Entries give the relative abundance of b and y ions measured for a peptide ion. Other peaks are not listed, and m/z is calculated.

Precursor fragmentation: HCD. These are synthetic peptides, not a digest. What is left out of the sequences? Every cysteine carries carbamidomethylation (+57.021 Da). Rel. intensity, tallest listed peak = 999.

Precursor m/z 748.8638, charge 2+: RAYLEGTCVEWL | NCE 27
132.102 111 y1
318.181 302 y2
504.293 70 b4
590.277 99 b10²⁺
633.336 117 b5
683.316 213 b11²⁺
791.405 48 b7
951.435 122 b8
1050.504 235 b9
1179.546 999 b10
1365.626 80 b11

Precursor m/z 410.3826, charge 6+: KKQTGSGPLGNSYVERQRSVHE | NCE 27
129.090 41 b3³⁺
129.102 537 b2²⁺
148.060 385 y1
285.119 84 y2
344.193 999 b7²⁺
380.535 75 y9³⁺
392.719 319 b8²⁺
434.890 77 y10³⁺
456.244 80 y7²⁺
463.901 243 y11³⁺
501.915 214 y12³⁺
520.922 810 y13³⁺
543.325 54 b5
558.617 108 y14³⁺
570.299 269 y9²⁺
651.831 225 y10²⁺
687.378 113 b7
695.347 559 y11²⁺
752.369 43 y12²⁺
780.879 135 y13²⁺

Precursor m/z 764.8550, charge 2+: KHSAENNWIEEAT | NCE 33
120.066 591 y1
191.103 484 y2
266.161 309 b2
320.145 122 y3
353.193 93 b3
391.183 121 b7²⁺
424.230 89 b4
449.188 97 y4
484.223 999 b8²⁺
540.765 392 b9²⁺
553.273 148 b5
562.272 36 y5
605.286 598 b10²⁺
667.316 109 b6
669.807 344 b11²⁺
705.326 127 b12²⁺
748.351 12 y6
781.359 368 b7
967.438 516 b8
1080.522 380 b9
1209.565 160 b10
1338.607 19 b11

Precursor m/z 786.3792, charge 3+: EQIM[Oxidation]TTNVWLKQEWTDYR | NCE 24
175.119 226 y1
258.108 389 b2
338.182 324 y2
554.257 135 y4
563.270 315 y8²⁺
619.812 277 y9²⁺
712.852 396 y10²⁺
740.336 282 y5
762.386 139 y11²⁺
819.407 167 y12²⁺
869.379 91 y6
869.931 430 y13²⁺
920.455 999 y14²⁺
993.973 961 y15²⁺
997.437 238 y7
1050.515 699 y16²⁺
1238.616 88 y9
1360.693 85 b11

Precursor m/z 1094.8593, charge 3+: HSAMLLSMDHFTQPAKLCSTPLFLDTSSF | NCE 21
225.098 378 b2
253.118 393 y2
427.176 172 b4
441.198 308 y4
556.225 350 y5
635.789 309 b11²⁺
653.344 200 b6
669.309 490 y6
750.342 684 b13²⁺
816.377 384 y7
834.387 237 b15²⁺
892.450 167 y16²⁺
898.435 252 b16²⁺
929.461 198 y8
954.977 337 b17²⁺
986.443 243 b9
1026.514 999 y9
1078.508 410 b19²⁺
1080.538 300 y19²⁺
1129.032 664 b20²⁺
1234.100 322 b22²⁺
1307.634 314 b23²⁺
1364.176 299 b24²⁺
1421.690 258 b25²⁺
1783.894 232 y16

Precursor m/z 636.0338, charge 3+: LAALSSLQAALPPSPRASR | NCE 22
175.119 36 y1
185.128 247 b2
256.166 324 b3
369.250 164 b4
434.243 897 y8²⁺
490.785 176 y9²⁺
526.304 231 y10²⁺
543.314 209 b6
561.823 195 y11²⁺
625.852 579 y12²⁺
682.394 176 y13²⁺
725.910 373 y14²⁺
769.426 999 y15²⁺
770.427 599 y7
825.968 314 y16²⁺
861.487 596 y17²⁺
897.005 117 y18²⁺

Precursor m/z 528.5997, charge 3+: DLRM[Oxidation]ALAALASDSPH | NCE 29
156.077 142 y1
229.118 6 b2
253.130 428 y2
266.631 7 b4²⁺
271.614 13 y5²⁺
302.150 56 b5²⁺
307.132 46 y6²⁺
340.162 121 y3
358.692 102 b6²⁺
363.674 65 y7²⁺
394.210 313 b7²⁺
399.193 17 y8²⁺
429.729 488 b8²⁺
455.188 177 y4
486.271 128 b9²⁺
521.789 28 b10²⁺
532.255 18 b4
542.221 770 y5
565.305 8 b11²⁺
603.292 170 b5
613.258 999 y6
678.340 6 y13²⁺
716.376 160 b6
726.342 244 y7
787.413 348 b7
797.379 117 y8
858.450 829 b8
868.416 83 y9
971.534 79 b9
1042.571 6 b10

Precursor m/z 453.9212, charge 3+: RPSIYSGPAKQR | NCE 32
175.119 147 y1
216.140 12 y3²⁺
251.658 11 y4²⁺
254.161 50 b2
300.185 476 y5²⁺
303.178 165 y2
309.174 17 b5²⁺
328.696 318 y6²⁺
341.193 168 b3
352.690 36 b6²⁺
372.212 153 y7²⁺
381.201 11 b7²⁺
431.272 357 y3
453.743 65 y8²⁺
454.277 999 b4
502.310 562 y4
553.801 8 y10²⁺
593.322 19 b11²⁺
599.362 520 y5
602.328 54 y11²⁺
617.341 280 b5
656.384 420 y6
704.373 115 b6
743.416 506 y7
761.394 441 b7
906.479 74 y8
929.484 30 b9
1203.648 7 y11

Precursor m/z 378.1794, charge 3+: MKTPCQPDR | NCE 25
175.119 223 y1
194.103 172 y3²⁺
260.143 36 b2
290.146 44 y2
309.641 64 b5²⁺
361.190 45 b3
373.670 32 b6²⁺
386.674 179 y6²⁺
387.199 999 y3
437.198 114 y7²⁺
501.245 485 y8²⁺
515.257 142 y4
618.274 50 b5
675.288 38 y5
772.341 190 y6
873.388 33 y7

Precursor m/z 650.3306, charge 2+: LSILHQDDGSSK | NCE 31
147.113 355 y1
201.123 386 b2
234.145 217 y2
314.207 331 b3
321.177 38 y3
378.198 337 y4
427.292 75 b4
437.188 638 y8²⁺
461.735 30 b8²⁺
493.225 205 y5
493.731 556 y9²⁺
550.273 441 y10²⁺
564.350 164 b5
593.789 614 y11²⁺
608.252 237 y6
692.409 82 b6
736.311 543 y7
807.436 115 b7
873.370 999 y8
922.463 127 b8
986.454 432 y9
1066.516 41 b10
1099.538 82 y10
1153.548 41 b11
1186.570 45 y11

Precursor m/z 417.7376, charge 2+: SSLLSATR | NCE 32
175.071 138 b2
175.119 191 y1
274.164 8 y5²⁺
276.167 33 y2
288.155 81 b3
330.706 3 y6²⁺
347.204 113 y3
401.239 7 b4
434.236 999 y4
488.271 2 b5
547.320 893 y5
660.404 296 y6
747.436 35 y7

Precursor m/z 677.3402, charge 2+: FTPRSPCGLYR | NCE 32
175.119 999 y1
249.123 265 b2
338.182 54 y2
502.277 145 b4
508.288 59 y4
553.282 770 y9²⁺
589.309 98 b5
603.806 53 y10²⁺
765.371 496 y6
846.393 48 b7
852.403 623 y7
903.414 131 b8
1016.498 243 b9
1105.557 39 y9
1179.562 269 b10